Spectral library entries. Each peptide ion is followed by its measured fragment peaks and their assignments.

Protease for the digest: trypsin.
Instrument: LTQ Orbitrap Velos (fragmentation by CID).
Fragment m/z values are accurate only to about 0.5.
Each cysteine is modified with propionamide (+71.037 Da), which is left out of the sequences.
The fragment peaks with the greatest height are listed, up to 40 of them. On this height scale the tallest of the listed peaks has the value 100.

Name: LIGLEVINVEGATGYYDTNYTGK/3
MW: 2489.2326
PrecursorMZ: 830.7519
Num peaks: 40
674.8 39 b14-H2O(2+)
738.5 29 b7
756.8 15
765.4 15 b15(2+)
781.4 19 y7-NH3
787.4 18
798.3 52 y7
799.4 17 y7 iso1
809.0 27
809.8 28
812.4 16
813.3 64
819.1 62
821.6 22
864.3 15
877.1 21 y16(2+)
924.7 19
933.9 16
951.5 22 b9
952.8 17
961.4 54 y8
962.5 26 y8 iso1
973.9 26
974.8 20
1038.3 19
1039.3 32
1040.3 40
1047.7 26 y19(2+)
1080.6 21 b10
1084.7 19 b20-H2O(2+)
1093.9 68 b20(2+)
1118.6 16
1123.7 100
1124.6 34
1132.9 20 y21(2+)
1137.4 19 b11
1144.2 42 b21(2+)
1181.5 32 y10
1208.6 18 b12
1366.8 22 b14
Assignment confidence: firm, 99%